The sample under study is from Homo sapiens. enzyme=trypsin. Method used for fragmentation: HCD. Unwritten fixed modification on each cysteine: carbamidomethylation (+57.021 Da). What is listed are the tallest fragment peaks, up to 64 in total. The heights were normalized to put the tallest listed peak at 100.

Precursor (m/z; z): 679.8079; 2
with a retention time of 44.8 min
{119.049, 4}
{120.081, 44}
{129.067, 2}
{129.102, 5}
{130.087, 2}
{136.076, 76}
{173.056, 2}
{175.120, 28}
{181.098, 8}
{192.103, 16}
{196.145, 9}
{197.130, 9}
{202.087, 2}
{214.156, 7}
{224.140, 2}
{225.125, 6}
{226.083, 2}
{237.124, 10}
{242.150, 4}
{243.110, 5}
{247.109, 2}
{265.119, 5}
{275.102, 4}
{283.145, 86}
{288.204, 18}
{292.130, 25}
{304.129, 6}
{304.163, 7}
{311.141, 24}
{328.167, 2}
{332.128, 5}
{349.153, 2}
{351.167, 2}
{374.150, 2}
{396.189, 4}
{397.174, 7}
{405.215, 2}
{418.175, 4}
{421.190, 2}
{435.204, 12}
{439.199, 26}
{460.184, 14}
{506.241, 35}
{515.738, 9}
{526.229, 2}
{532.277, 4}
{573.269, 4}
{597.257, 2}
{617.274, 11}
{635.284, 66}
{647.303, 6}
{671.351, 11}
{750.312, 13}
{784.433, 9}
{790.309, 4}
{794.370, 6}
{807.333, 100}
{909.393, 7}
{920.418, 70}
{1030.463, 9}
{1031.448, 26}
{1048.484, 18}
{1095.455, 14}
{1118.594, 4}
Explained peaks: 807.333 is y7 | 283.145 is a2 | 136.076 is immonium Y | 920.418 is y8 | 635.284 is y5 | 120.081 is immonium F | 506.241 is y4 | 175.120 is y1 | 1031.448 is y9-NH3 | 439.199 is b3 | 292.130 is YQ internal | 311.141 is b2 | 1048.484 is y9 | 750.312 is y6 | 435.204 is y3 | 617.274 is y5-H2O | 515.738 is y9-H2O++ | 1030.463 is y9-H2O | 214.156 is QL-CO internal | 304.163 is y2 | 332.128 is EAM internal | 242.150 is QL internal | 418.175 is y3-NH3 | 790.309 is y7-NH3 | 405.215 is YQL internal | 173.056 is GD internal | 421.190 is b3-H2O
Leading candidate: FYQLGDEAMER (confidence 99%)
PTMs: none; Elemental formula: C59H87N15O20S; Theoretical neutral mass: 1357.5973 Da; Bonds covered: 9 of 10; Protein: Potassium voltage-gated channel subfamily A member 5 (KCNA5, P22460); Location: 202-212; Observed mass: 1357.601 Da